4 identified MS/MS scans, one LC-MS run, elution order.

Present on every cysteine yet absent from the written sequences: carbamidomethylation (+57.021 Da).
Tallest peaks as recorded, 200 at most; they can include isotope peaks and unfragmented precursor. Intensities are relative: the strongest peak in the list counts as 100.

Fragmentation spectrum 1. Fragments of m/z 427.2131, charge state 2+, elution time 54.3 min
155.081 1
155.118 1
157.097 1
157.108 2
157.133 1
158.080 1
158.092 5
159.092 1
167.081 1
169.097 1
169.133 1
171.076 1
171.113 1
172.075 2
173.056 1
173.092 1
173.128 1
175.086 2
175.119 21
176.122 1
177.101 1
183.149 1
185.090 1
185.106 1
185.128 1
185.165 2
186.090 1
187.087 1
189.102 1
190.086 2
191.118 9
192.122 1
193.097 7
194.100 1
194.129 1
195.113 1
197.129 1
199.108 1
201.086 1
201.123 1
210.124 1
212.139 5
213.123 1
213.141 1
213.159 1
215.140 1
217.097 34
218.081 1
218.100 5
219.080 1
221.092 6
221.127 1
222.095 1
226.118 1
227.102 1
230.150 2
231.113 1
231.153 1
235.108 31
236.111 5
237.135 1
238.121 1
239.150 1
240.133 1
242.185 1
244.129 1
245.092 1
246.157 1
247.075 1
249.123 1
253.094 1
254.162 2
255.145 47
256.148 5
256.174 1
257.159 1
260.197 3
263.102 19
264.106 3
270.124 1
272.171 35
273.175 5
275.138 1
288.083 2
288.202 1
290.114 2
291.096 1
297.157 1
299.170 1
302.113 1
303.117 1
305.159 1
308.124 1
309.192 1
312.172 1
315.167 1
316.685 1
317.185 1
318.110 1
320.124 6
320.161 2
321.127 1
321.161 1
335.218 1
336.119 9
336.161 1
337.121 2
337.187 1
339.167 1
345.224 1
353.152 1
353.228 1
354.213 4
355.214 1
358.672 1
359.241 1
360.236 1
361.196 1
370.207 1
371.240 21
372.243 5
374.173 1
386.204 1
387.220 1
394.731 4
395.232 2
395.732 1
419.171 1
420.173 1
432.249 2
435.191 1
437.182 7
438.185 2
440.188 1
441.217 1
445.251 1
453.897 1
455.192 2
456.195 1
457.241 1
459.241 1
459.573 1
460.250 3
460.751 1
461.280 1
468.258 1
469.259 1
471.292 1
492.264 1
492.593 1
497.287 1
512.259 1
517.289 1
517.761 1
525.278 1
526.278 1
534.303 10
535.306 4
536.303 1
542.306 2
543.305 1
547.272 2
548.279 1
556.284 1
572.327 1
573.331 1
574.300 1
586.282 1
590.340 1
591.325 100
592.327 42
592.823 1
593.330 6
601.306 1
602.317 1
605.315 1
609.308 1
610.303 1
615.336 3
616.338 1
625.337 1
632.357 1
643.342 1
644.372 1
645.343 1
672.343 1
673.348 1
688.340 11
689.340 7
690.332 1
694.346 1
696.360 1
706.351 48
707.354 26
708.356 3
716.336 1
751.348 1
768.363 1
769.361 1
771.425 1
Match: FDGYVPR (confidence 0.99)
Mods: none | Protein: Oligopeptide ABC transporter, periplasmic oligopeptide-binding protein (SPO1210, Q5LU48) | Location: 213-219
Fragment matches: 157.108 = y1-H2O, 158.092 = y1-NH3, 169.133 = int. VP-CO, 173.056 = int. DG, 175.119 = y1, 176.122 = y1 M+1, 193.097 = int. GY-CO, 194.100 = int. GY-CO M+1, 197.129 = int. VP, 221.092 = int. GY, 222.095 = int. GY M+1, 235.108 = a2, 236.111 = a2 M+1, 245.092 = b2-H2O, 254.162 = y2-H2O, 255.145 = y2-NH3, 256.148 = y2-NH3 M+1, 263.102 = b2, 264.106 = b2 M+1, 272.171 = y2, 273.175 = y2 M+1, 302.113 = b3-H2O, 303.117 = b3-H2O M+1, 320.124 = b3, 320.161 = int. GYV, 321.127 = b3 M+1, 321.161 = int. GYV M+1, 336.119 = int. DGY, 337.121 = int. DGY M+1, 353.228 = y3-H2O, 354.213 = y3-NH3, 355.214 = y3-NH3 M+1, 371.240 = y3, 372.243 = y3 M+1, 534.303 = y4, 535.306 = y4 M+1, 574.300 = y5-NH3, 591.325 = y5, 592.327 = y5 M+1, 593.330 = y5 M+2, 688.340 = y6-H2O, 689.340 = y6-H2O M+1, 706.351 = y6, 707.354 = y6 M+1, 708.356 = y6 M+2

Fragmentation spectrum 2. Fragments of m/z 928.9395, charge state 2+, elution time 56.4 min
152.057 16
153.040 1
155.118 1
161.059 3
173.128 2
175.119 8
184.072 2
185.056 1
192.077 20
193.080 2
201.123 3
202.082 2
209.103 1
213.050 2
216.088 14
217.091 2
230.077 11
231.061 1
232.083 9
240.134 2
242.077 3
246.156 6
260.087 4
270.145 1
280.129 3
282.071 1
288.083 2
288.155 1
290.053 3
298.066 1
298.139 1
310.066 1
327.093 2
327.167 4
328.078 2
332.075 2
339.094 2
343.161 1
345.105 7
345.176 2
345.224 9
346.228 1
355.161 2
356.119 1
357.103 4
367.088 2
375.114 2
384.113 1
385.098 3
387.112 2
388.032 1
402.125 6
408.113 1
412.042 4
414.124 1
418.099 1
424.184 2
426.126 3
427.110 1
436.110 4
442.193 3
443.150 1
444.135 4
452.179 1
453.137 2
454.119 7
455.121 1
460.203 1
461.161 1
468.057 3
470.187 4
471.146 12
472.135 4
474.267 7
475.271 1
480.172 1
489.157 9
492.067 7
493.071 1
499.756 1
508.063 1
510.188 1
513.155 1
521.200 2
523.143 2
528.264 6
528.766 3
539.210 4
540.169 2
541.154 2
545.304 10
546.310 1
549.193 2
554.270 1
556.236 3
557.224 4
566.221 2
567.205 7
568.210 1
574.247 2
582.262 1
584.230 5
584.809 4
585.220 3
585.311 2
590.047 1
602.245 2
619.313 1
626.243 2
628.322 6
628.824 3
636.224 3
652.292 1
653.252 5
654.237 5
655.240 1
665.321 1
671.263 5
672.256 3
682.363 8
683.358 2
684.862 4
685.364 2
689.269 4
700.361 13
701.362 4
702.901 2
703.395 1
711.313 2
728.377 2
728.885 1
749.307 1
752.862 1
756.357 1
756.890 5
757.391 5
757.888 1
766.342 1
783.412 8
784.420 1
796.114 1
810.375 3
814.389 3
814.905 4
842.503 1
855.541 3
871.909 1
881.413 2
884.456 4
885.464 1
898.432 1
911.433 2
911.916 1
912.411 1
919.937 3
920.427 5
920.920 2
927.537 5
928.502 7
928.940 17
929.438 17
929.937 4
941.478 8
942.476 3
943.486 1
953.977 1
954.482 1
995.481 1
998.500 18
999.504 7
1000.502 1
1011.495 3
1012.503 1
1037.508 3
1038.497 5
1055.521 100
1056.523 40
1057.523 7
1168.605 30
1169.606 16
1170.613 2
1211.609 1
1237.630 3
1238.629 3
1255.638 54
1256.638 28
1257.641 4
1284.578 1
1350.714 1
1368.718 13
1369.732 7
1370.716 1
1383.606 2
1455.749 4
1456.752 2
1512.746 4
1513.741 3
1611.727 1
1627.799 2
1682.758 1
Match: NDDGSLSIGGGTTHAEVAR (confidence 0.99)
Mods: none | Protein: Carbon monoxide dehydrogenase, medium subunit, putative (SPO1520, Q5LT94) | Location: 62-80
Fragment matches: 173.128 = int. SL-CO, 175.119 = y1, 201.123 = int. SL, 202.082 = a2, 209.103 = int. HA, 213.050 = b2-NH3, 230.077 = b2, 231.061 = int. DD, 242.077 = int. DGS-H2O, 246.156 = y2, 260.087 = int. DGS, 270.145 = int. SLS-H2O, 288.083 = int. DDG, 288.155 = int. SLS, 327.093 = b3-H2O, 328.078 = b3-NH3, 345.105 = b3, 345.176 = int. GSLS, 345.224 = y3, 346.228 = y3 M+1, 375.114 = int. DDGS, 384.113 = b4-H2O, 385.098 = b4-NH3, 402.125 = b4, 461.161 = a5, 471.146 = b5-H2O, 472.135 = b5-NH3, 474.267 = y4, 475.271 = y4 M+1, 489.157 = b5, 499.756 = y10++, 528.264 = y11++, 528.766 = y11++ M+1, 545.304 = y5, 546.310 = y5 M+1, 574.247 = a6, 584.230 = b6-H2O, 584.809 = y12++, 585.220 = b6-NH3, 585.311 = y12++ M+1, 602.245 = b6, 619.313 = y13-H2O++, 628.322 = y13++, 628.824 = y13++ M+1, 671.263 = b7-H2O, 682.363 = y6, 684.862 = y14++, 685.364 = y14++ M+1, 689.269 = b7, 728.377 = y15++, 728.885 = y15++ M+1, 756.890 = y16++, 757.391 = y16++ M+1, 757.888 = y16++ M+2, 783.412 = y7, 784.420 = y7 M+1, 871.909 = y18++, 884.456 = y8, 885.464 = y8 M+1, 919.937 = p-H2O++, 920.427 = p-NH3++, 928.940 = p++, 929.438 = p++ M+1, 929.937 = p++ M+2, 941.478 = y9, 942.476 = y9 M+1, 943.486 = y9 M+2, 998.500 = y10, 999.504 = y10 M+1, 1000.502 = y10 M+2, 1037.508 = y11-H2O, 1038.497 = y11-NH3, 1055.521 = y11, 1056.523 = y11 M+1, 1057.523 = y11 M+2, 1168.605 = y12, 1169.606 = y12 M+1, 1170.613 = y12 M+2, 1237.630 = y13-H2O, 1238.629 = y13-H2O M+1, 1255.638 = y13, 1256.638 = y13 M+1, 1257.641 = y13 M+2, 1350.714 = y14-H2O, 1368.718 = y14, 1369.732 = y14 M+1, 1383.606 = b15, 1455.749 = y15, 1456.752 = y15 M+1, 1611.727 = b17, 1627.799 = y17, 1682.758 = b18

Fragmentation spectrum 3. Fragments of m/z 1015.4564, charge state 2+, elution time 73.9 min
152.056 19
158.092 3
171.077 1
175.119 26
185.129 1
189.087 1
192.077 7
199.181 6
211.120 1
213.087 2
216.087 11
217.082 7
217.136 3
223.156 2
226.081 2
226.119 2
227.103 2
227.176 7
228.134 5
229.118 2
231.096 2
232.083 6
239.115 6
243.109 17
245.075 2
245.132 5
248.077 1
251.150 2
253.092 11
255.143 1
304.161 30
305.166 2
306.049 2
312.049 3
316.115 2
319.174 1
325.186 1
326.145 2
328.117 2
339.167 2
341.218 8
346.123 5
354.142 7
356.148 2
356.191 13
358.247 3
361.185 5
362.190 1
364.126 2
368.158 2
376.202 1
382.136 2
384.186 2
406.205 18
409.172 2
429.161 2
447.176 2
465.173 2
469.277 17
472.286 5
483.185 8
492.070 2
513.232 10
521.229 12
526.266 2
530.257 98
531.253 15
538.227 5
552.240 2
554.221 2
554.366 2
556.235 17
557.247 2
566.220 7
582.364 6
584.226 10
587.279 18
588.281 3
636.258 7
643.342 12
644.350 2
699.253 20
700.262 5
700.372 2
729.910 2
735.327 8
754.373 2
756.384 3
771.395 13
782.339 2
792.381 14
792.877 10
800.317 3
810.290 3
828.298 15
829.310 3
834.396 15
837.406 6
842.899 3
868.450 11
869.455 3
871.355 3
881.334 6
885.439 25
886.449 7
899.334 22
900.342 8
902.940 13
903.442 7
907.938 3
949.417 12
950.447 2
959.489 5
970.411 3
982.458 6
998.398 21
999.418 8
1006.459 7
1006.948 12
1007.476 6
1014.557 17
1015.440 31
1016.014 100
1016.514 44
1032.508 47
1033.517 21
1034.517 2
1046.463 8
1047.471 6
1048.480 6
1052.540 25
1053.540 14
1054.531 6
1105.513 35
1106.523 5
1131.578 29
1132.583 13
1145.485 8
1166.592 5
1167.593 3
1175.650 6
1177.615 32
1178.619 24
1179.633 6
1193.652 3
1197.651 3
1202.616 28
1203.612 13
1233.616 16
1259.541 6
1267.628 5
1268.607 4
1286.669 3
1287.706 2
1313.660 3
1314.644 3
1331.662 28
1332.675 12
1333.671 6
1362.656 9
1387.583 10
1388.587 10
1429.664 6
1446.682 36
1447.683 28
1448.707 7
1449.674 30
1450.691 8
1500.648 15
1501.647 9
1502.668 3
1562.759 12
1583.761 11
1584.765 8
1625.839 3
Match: TDETHDEAVFNQIPEER (confidence 0.99)
Mods: none | Protein: Proline--tRNA ligase (proS, Q5LUD3) | Location: 259-275
Fragment matches: 158.092 = y1-NH3, 175.119 = y1, 189.087 = a2, 211.120 = int. TH-CO, 213.087 = int. ET-H2O, 217.082 = b2, 227.103 = int. PE, 231.096 = int. ET, 239.115 = int. TH, 243.109 = int. NQ, 245.075 = int. DE, 253.092 = int. HD, 304.161 = y2, 305.166 = y2 M+1, 316.115 = int. DEA, 328.117 = b3-H2O, 346.123 = b3, 354.142 = int. THD, 356.191 = int. NQI, 361.185 = int. VFN, 362.190 = int. VFN M+1, 364.126 = int. HDE-H2O, 368.158 = int. ETH, 382.136 = int. HDE, 429.161 = b4-H2O, 447.176 = b4, 483.185 = int. DETH, 513.232 = y4-NH3, 530.257 = y4, 556.235 = a5, 566.220 = b5-H2O, 584.226 = b5, 643.342 = y5, 644.350 = y5 M+1, 699.253 = b6, 700.262 = b6 M+1, 754.373 = y6-NH3, 771.395 = y6, 792.381 = y13++, 792.877 = y13++ M+1, 810.290 = b7-H2O, 828.298 = b7, 834.396 = y14-NH3++, 842.899 = y14++, 881.334 = b8-H2O, 885.439 = y7, 886.449 = y7 M+1, 899.334 = b8, 900.342 = b8 M+1, 970.411 = a9, 998.398 = b9, 1006.459 = p-H2O++, 1006.948 = p-NH3++, 1032.508 = y8, 1033.517 = y8 M+1, 1034.517 = y8 M+2, 1131.578 = y9, 1132.583 = y9 M+1, 1145.485 = b10, 1202.616 = y10, 1203.612 = y10 M+1, 1313.660 = y11-H2O, 1314.644 = y11-NH3, 1331.662 = y11, 1332.675 = y11 M+1, 1333.671 = y11 M+2, 1387.583 = b12, 1388.587 = b12 M+1, 1429.664 = y12-NH3, 1446.682 = y12, 1447.683 = y12 M+1, 1500.648 = b13, 1501.647 = b13 M+1, 1583.761 = y13, 1584.765 = y13 M+1

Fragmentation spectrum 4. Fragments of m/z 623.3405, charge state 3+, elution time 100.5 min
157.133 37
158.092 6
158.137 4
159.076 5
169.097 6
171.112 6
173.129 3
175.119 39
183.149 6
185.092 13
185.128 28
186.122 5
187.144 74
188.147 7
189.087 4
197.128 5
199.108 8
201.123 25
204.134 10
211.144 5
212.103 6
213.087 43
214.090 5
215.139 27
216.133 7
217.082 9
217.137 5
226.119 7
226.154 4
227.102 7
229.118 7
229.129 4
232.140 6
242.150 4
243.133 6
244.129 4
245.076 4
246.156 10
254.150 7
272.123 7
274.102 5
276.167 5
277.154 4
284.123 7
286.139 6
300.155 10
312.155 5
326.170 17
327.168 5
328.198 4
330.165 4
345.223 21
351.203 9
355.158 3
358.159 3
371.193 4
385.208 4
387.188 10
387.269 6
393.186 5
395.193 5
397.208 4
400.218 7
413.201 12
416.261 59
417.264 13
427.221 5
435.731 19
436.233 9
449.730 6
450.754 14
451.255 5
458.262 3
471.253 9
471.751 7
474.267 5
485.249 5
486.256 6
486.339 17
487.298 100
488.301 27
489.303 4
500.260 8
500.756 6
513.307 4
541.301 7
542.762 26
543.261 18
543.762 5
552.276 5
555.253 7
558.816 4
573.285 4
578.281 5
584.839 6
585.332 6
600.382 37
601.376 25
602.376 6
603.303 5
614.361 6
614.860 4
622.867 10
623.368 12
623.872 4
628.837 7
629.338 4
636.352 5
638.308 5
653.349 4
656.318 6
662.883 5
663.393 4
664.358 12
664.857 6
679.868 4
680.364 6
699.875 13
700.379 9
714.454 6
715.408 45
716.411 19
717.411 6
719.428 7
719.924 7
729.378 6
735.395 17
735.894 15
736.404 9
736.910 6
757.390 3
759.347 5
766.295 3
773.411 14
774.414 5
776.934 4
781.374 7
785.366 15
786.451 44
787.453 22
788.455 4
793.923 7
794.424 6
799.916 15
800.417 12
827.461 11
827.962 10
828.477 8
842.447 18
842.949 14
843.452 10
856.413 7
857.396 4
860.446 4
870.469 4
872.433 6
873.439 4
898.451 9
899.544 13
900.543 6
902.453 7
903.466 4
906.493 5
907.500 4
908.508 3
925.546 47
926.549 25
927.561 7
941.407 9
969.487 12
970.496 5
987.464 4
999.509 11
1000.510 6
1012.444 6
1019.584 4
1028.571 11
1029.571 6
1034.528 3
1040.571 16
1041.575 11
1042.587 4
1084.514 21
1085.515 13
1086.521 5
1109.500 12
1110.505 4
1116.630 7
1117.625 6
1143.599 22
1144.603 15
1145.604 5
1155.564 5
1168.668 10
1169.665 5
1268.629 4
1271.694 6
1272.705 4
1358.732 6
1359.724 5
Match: IAPDLSKDEIADIAAVAR (confidence 0.99)
Mods: none | Protein: Dihydroorotate dehydrogenase (quinone) (pyrD, Q5LPE1) | Location: 209-226
Fragment matches: 157.133 = a2, 158.092 = y1-NH3, 158.137 = a2 M+1, 175.119 = y1, 185.128 = b2, 229.129 = y2-NH3, 242.150 = int. AAV, 246.156 = y2, 284.123 = int. APD, 300.155 = int. IAD, 326.170 = int. PDL, 328.198 = y3-NH3, 345.223 = y3, 358.159 = int. DEI, 371.193 = int. ADIA, 397.208 = b4, 413.201 = int. PDLS, 416.261 = y4, 417.264 = y4 M+1, 485.249 = b9++, 486.256 = int. KDEI, 487.298 = y5, 488.301 = y5 M+1, 489.303 = y5 M+2, 541.301 = int. PDLSK, 600.382 = y6, 636.352 = y12++, 679.868 = y13++, 680.364 = y13++ M+1, 715.408 = y7, 716.411 = y7 M+1, 717.411 = y7 M+2, 786.451 = y8, 787.453 = y8 M+1, 788.455 = y8 M+2, 793.923 = y15++, 794.424 = y15++ M+1, 842.447 = y16++, 842.949 = y16++ M+1, 843.452 = y16++ M+2, 969.487 = b9, 970.496 = b9 M+1, 1028.571 = y10, 1029.571 = y10 M+1, 1143.599 = y11, 1144.603 = y11 M+1, 1145.604 = y11 M+2, 1268.629 = b12, 1271.694 = y12, 1272.705 = y12 M+1, 1358.732 = y13, 1359.724 = y13 M+1

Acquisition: Species listed for the study: Alteromonas macleodii and Ruegeria pomeroyi DSS-3. Sample conditions: strain: DSS-3; material: cells; medium: glucose + acetate. Proteins were digested with trypsin. Tandem mass spectra were obtained on Orbitrap Fusion.